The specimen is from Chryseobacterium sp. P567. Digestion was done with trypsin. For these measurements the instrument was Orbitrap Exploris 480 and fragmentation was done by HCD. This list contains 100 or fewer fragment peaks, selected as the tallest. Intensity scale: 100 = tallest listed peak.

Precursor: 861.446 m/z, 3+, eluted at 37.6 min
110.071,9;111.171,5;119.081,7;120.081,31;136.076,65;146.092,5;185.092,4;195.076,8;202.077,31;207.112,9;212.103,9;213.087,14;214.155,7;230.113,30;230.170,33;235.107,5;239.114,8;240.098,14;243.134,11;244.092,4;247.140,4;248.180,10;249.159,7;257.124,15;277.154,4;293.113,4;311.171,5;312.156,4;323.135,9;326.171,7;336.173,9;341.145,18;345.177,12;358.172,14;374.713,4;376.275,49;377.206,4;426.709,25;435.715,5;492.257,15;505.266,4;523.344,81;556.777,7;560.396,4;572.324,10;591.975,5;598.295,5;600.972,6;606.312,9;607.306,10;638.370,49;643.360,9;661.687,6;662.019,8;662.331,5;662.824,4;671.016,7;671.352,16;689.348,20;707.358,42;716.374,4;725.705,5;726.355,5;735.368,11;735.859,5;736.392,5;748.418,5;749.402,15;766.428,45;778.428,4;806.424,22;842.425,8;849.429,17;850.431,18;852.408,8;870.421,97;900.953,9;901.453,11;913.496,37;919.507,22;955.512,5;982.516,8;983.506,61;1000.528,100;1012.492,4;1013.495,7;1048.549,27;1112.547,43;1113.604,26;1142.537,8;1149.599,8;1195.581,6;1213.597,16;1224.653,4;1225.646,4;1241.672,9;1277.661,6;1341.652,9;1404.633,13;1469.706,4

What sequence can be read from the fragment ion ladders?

A neutral mass of 2581.316 Da follows from the precursor at m/z 861.446 with charge 3+.

Series: y; read from: C-terminus; start: water plus a proton (19.018):
y1 376.275: +357.257 = K(+229.16)
y2 523.344: +147.069 = F
y3 638.370: +115.026 = D
y4 766.428: +128.058 = Q
y5 913.496: +147.068 = F
y6 1000.528: +87.032 = S
y7 1113.604: +113.076 = L/I
y8 1241.672: +128.068 = Q
What remains between the final y ion and the whole peptide (MH+)? 1340.65 = a stretch of undetermined residues

Starting from a proton (1.007), the b series reads from the N-terminus:
b1 377.206: +376.199 = M(+15.99) with the terminal +229.16
b2 505.266: +128.060 = Q
b3 606.312: +101.046 = T
b4 707.358: +101.046 = T
b5 870.421: +163.063 = Y
b6 983.506: +113.085 = L/I
b7 1112.547: +129.041 = E
b8 1213.597: +101.050 = T
b9 1341.652: +128.055 = Q
b10 1469.706: +128.054 = Q

Peptide: (tmt)-M(ox)QTTYIETQQISFQDFK(tmt) | calculated mass: 2581.314 Da. Telling L from I takes more than these masses.

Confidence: confident, 99%
What each peak is: 120.081 [Imm-F] | 136.076 [Imm-Y] | 207.112 [int. SF-CO] | 212.103 [int. QT-H2O] | 230.113 [int. QT] | 230.170 [whole tag] | 235.107 [int. SF] | 243.134 [int. IE] | 244.092 [int. QD] | 249.159 [int. YI-CO] | 257.124 [int. QQ] | 277.154 [int. YI] | 358.172 [int. TQQ] | 374.713 [y4-H2O^2+] | 376.275 [y1] | 377.206 [b1] | 492.257 [y6-NH3^2+] | 505.266 [b2] | 523.344 [y2] | 606.312 [b3] | 638.370 [y3] | 643.360 [b4-CH4SO] | 689.348 [b4-H2O] | 707.358 [b4] | 748.418 [y4-H2O] | 749.402 [y4-NH3] | 766.428 [y4] | 806.424 [b5-CH4SO] | 842.425 [a5] | 852.408 [b5-H2O] | 870.421 [b5] | 913.496 [y5] | 919.507 [b6-CH4SO] | 955.512 [a6] | 982.516 [y6-H2O] | 983.506 [b6] | 1000.528 [y6] | 1048.549 [b7-CH4SO] | 1112.547 [b7] | 1113.604 [y7] | 1149.599 [b8-CH4SO] | 1195.581 [b8-H2O] | 1213.597 [b8] | 1224.653 [y8-NH3] | 1225.646 [y8-NH3 iso1] | 1241.672 [y8] | 1277.661 [b9-CH4SO] | 1341.652 [b9] | 1469.706 [b10]